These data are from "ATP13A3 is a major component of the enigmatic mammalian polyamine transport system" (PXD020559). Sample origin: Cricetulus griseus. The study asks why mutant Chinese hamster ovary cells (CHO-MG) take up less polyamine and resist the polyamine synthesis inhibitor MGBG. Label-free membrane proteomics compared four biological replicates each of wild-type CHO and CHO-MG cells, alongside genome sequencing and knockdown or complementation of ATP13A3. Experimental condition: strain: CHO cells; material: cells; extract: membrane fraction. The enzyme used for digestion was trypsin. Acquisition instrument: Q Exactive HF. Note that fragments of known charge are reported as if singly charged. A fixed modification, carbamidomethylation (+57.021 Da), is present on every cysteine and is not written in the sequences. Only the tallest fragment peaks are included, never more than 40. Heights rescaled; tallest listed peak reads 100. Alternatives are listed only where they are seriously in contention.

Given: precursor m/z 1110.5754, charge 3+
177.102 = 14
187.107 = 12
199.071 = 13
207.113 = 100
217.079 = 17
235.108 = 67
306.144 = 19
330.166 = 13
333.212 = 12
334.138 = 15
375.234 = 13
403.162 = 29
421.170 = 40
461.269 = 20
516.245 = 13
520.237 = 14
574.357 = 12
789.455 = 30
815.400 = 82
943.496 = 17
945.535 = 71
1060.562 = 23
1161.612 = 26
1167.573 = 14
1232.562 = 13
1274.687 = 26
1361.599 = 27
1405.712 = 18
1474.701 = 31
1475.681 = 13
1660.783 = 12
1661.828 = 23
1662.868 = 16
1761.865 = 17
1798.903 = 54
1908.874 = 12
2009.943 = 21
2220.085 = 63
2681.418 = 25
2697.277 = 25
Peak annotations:
| m/z | ion |
|---|---|
| 333.212 | y3 |
| 461.269 | y4 |
| 574.357 | y5 |
| 789.455 | y7 |
| 945.535 | y9 |
| 1060.562 | y10 |
| 1161.612 | y11 |
| 1274.687 | y12 |
| 1661.828 | y15 |
| 1798.903 | y16 |
| 2681.418 | y25 |
| 1405.712 | y26^2+ |
| 235.108 | b2 |
| 306.144 | b3 |
| 421.170 | b4 |
| 520.237 | b5 |
| 403.162 | b4-18 |
| 207.113 | a2 |
| 187.107 | internal VS |
| 199.071 | internal TD-18 |
| 217.079 | internal TD |
| 330.166 | internal LTD |
| 334.138 | internal FAD |
Assignment: SFADVEGTNLASLLLHCVQLTDGVSQIQSVK
Confidence: 0.99
Other candidates: -
Mods: only the fixed ones; Elemental formula: C144H237N39O49S; Theoretical neutral mass: 3328.6973 Da; Precursor mass error: +2.1 ppm; Share of listed intensity explained: 63%; Cleavages seen: 15 of 30; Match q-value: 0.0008; Protein: tRNA (32-2'-O)-methyltransferase regulator THADA (Thada, A0A9J7G4P3); Residues: 26-56; Protein's organism: Cricetulus griseus